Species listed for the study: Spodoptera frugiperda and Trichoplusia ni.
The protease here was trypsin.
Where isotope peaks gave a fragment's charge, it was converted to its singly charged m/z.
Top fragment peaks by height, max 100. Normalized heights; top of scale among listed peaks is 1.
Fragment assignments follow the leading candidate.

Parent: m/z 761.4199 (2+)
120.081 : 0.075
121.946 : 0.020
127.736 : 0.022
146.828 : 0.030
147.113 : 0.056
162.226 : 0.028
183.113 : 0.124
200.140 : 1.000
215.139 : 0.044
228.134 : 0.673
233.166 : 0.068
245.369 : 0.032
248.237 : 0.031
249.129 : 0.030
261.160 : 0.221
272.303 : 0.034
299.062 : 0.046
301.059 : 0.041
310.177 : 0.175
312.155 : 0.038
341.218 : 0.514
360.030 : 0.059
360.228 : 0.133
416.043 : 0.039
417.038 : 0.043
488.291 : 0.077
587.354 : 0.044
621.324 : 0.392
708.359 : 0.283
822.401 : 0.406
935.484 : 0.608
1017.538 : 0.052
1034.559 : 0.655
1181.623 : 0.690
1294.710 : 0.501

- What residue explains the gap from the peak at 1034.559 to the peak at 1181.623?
  Peak-to-peak difference 147.064; matches phenylalanine (F), residue mass 147.068.

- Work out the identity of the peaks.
  y1 +K (147.113), y2 +Y (310.177), y5 +PDV (621.324), y6 +S (708.359), y7 +N (822.401), y8 +I (935.484), y9 +V (1034.559), y10 +F (1181.623), y11 +L (1294.710), b2 +NI (228.134), b3 +L (341.218), b4 +F (488.291), b5 +V (587.354), y9-17 (1017.538), a2 (200.140), internal LF-28 (233.166), internal LF (261.160), internal PDV (312.155), internal LFV (360.228), Imm-F (120.081)

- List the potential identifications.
  NILFVINSPDVYK
Confidence in the match: confident, 99%

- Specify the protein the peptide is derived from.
  Nascent polypeptide-associated complex subunit alpha (LOC118280025, A0A2H1W3F3, Spodoptera frugiperda), residues 94 to 106; it is shared, with other genes numbering 1.